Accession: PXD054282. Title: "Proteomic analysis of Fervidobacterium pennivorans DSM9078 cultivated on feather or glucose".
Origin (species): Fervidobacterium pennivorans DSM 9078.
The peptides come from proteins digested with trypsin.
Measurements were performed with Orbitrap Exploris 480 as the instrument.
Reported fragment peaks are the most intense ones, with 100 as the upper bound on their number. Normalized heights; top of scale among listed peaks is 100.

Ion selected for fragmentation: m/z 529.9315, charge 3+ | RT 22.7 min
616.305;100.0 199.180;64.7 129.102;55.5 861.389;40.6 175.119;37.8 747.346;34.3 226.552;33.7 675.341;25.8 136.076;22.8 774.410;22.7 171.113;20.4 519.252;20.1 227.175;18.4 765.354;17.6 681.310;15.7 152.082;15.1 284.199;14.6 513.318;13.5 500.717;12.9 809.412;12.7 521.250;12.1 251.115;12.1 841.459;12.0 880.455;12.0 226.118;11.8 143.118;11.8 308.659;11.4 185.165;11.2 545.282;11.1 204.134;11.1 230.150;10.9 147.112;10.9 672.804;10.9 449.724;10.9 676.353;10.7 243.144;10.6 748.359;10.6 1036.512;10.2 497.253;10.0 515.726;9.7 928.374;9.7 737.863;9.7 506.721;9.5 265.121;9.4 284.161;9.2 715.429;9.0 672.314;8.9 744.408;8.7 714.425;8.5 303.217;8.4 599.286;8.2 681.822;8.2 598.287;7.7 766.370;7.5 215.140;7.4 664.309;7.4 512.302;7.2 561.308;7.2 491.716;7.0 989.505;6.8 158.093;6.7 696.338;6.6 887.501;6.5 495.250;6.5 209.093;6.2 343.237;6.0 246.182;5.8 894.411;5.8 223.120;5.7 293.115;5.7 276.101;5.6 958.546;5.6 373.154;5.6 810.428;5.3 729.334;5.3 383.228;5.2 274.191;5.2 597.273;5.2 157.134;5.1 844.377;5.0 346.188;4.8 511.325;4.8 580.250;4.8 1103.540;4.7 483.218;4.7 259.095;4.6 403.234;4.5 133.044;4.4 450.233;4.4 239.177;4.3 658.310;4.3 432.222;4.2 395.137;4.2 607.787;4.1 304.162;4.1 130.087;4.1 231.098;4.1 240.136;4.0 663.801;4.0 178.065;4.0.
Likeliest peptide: LLEENKNMPSQER
Confidence: 0.99
Other contenders: nothing close
Theoretical neutral mass: 1586.7723 Da; Precursor error: +0.3 ppm; Cleavages seen: 11 of 12; Organism: Fervidobacterium pennivorans; Measured neutral mass: 1586.773 Da; Order not shown by the fragments: none
Identified fragments:
mz,ion
158.093,y1-NH3+
175.119,y1+
199.180,a2+
227.175,b2+
304.162,y2+
308.659,y5++
432.222,y3+
495.250,y8++
519.252,y4+
598.287,y5-H2O+
599.286,y5-NH3+
607.787,y10-H2O++
616.305,y5+
672.314,y11-H2O++
672.804,y11-NH3++
681.310,y11++
729.334,y6-H2O+
737.863,y12++
747.346,y6+
861.389,y7+
1103.540,y9+
Another precursor seems to contribute: VAIVNGTANAK [z=2] - y1+ 147.112, b2+ 171.113, b3+ 284.199, y4+ 403.234, y7+ 675.341, y8+ 774.410, y9+ 887.501